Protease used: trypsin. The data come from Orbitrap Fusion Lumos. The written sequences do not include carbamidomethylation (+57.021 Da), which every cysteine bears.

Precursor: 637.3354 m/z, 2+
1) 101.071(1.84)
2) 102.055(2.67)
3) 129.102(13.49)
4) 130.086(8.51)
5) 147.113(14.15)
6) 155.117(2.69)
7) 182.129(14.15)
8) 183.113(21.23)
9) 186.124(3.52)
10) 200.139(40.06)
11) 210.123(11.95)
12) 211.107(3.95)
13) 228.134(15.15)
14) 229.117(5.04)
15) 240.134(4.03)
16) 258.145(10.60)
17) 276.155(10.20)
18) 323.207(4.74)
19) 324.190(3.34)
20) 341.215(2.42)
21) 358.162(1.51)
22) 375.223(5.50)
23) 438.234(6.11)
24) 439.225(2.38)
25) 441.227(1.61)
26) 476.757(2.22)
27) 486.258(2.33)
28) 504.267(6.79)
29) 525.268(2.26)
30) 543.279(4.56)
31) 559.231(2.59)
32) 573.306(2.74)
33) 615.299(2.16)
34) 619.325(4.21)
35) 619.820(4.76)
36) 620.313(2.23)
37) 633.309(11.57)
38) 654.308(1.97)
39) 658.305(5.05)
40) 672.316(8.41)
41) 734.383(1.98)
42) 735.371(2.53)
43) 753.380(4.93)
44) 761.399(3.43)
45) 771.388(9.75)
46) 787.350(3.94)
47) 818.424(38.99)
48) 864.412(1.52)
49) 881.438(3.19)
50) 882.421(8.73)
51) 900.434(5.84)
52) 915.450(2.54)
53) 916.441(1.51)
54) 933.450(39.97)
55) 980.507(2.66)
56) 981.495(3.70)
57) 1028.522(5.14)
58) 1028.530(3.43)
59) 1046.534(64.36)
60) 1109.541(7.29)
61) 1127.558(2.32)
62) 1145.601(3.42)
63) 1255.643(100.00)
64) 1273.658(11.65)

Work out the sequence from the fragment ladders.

The uncharged mass of the precursor at m/z 637.3354 (2+) is 1272.656 Da.

The y ladder begins at 19.018 (water plus a proton) and is read from the C-terminus:
y1 147.113: +128.095 = K
y2 276.155: +129.042 = E
y3 375.223: +99.068 = V
y4 504.267: +129.044 = E
y5 633.309: +129.042 = E
y6 761.399: +128.090 = K
y7 818.424: +57.025 = G
y8 933.450: +115.026 = D
y9 1046.534: +113.084 = L/I
y10 1145.601: +99.067 = V
What remains between the final y ion and the whole peptide (MH+)? 128.06 = Q

Starting from a proton (1.007), the b series reads from the N-terminus:
b2 228.134: +227.127 = a gap that could be A + R, or L/I + N, or Q + V
b3 341.215: +113.081 = L/I
b(n) 1127.558: +786.343 = an unassigned stretch
(MH+ - H2O) less the final b ion: 128.09 = K

The match is QVLDGKEEVEK (calculated mass 1272.656 Da). These steps cannot tell L from I.

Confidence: 99%
Assigned peaks: 1046.53 -> y(9) | 200.14 -> a(2) | 933.45 -> y(8) | 818.42 -> y(7) | 228.13 -> b(2) | 147.11 -> y(1) | 129.10 -> y(1)-H2O | 210.12 -> b(2)-H2O | 1273.66 -> prec | 633.31 -> y(5) | 258.15 -> y(2)-H2O | 276.16 -> y(2) | 882.42 -> b(8)-NH3 | 130.09 -> y(1)-NH3 | 1109.54 -> b(10)-H2O | 504.27 -> y(4) | 438.23 -> b(4)-H2O | 375.22 -> y(3) | 1028.52 -> y(9)-H2O | 229.12 -> internal LD | 753.38 -> b(7)-NH3 | 323.21 -> b(3)-H2O | 211.11 -> b(2)-NH3 | 981.50 -> b(9)-NH3 | 186.12 -> internal GK | 761.40 -> y(6) | 1145.60 -> y(10) | 324.19 -> b(3)-NH3 | 881.44 -> b(8)-H2O | 573.31 -> y(10)^2 | 102.06 -> E immonium | 980.51 -> b(9)-H2O | 341.22 -> b(3) | 486.26 -> y(4)-H2O | 1127.56 -> b(10) | 615.30 -> y(5)-H2O | 101.07 -> a(1) | 358.16 -> internal EEV